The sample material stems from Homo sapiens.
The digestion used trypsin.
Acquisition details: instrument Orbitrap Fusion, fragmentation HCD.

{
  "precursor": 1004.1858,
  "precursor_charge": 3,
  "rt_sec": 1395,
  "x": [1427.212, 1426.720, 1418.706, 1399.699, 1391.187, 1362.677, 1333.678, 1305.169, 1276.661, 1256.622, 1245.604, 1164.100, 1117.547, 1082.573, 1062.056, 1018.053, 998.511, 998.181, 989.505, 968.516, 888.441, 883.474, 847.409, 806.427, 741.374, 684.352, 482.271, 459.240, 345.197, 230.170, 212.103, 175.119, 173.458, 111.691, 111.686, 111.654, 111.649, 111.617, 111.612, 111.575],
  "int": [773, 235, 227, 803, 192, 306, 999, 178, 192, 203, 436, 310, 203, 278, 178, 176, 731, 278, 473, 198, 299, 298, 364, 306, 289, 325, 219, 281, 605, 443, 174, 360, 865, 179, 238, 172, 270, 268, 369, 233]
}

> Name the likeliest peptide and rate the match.
[TMT6plex]-DGGPQGFTQQPLRPNLVETSC[Carbamidomethyl]PNIR
Match confidence: 0.99
Competing matches: none

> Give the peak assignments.
y1 (175.119) | internal-PN (212.103) | tag ion (230.170) | b1 (345.197) | b3 (459.240) | y4-NH3 (482.271) | b5 (684.352) | b6 (741.374) | b13++ (806.427) | y7 (847.409) | y15++ (883.474) | b7 (888.441) | b16++ (968.516) | p-H2O+++ (998.181) | p-NH3+++ (998.511) | b17++ (1018.053) | y18++ (1062.056) | b18++ (1082.573) | b9 (1117.547) | y20++ (1164.100) | b10 (1245.604) | b21++ (1256.622) | y22++ (1276.661) | y24++ (1333.678) | y12 (1399.699) | b24++ (1418.706)

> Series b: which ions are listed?
b1, b3, b5, b6, b7, b9, b10, b13, b16, b17, b18, b21 and b24.

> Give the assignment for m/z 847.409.
The m/z 847.409 peak is y7, meaning the last 7 residues (TSCPNIR), charge 1+.

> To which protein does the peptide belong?
Dipeptidyl peptidase 8 (DPP8, Q6V1X1), residues 191 to 215.